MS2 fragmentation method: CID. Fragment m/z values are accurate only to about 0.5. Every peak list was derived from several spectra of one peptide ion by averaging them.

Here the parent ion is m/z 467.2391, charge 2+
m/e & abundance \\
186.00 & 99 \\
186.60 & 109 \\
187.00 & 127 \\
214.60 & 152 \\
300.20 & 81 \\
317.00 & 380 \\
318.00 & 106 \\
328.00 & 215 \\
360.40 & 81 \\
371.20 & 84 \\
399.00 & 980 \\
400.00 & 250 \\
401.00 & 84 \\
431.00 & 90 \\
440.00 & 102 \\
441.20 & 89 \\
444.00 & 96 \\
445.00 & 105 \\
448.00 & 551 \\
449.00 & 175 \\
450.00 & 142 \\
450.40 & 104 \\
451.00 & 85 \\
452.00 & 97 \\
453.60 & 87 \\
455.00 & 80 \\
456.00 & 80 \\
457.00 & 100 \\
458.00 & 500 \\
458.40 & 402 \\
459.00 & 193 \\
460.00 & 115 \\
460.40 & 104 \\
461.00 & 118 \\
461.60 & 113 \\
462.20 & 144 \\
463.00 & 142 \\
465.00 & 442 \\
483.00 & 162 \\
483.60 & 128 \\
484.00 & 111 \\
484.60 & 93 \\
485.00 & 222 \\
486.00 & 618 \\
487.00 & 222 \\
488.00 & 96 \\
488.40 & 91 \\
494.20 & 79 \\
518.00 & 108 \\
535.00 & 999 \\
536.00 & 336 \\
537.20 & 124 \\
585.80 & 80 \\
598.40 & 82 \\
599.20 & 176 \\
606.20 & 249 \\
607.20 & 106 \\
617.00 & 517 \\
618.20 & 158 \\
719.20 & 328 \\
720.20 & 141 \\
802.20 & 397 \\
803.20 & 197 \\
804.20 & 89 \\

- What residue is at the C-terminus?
  L/I, leucine or isoleucine.

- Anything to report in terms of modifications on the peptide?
  No reportable modification.

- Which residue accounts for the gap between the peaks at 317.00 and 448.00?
  gap=131.00; residue=methionine (M); residue mass=131.04

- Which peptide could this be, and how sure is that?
  DVLASMGQL
Posterior probability: 0.98

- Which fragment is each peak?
  535.00 y5; 399.00 b4; 486.00 b5; 448.00 y4; 617.00 b6; 458.00 precursor-H2O(2+); 802.20 b8; 317.00 y3; 536.00 y5 iso1; 719.20 y7; 400.00 b4 iso1; 606.20 y6; 487.00 b5 iso1; 328.00 b3; 803.20 b8 iso1; 449.00 y4 iso1; 720.20 y7 iso1; 187.00 a2; 518.00 y5-NH3; 607.20 y6 iso1; 431.00 y4-NH3

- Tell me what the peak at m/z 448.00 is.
  Ion y4 is the peak at m/z 448.00: the last 4 residues (MGQL), charge 1+.

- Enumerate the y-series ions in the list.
  y3, y4, y5, y6 and y7.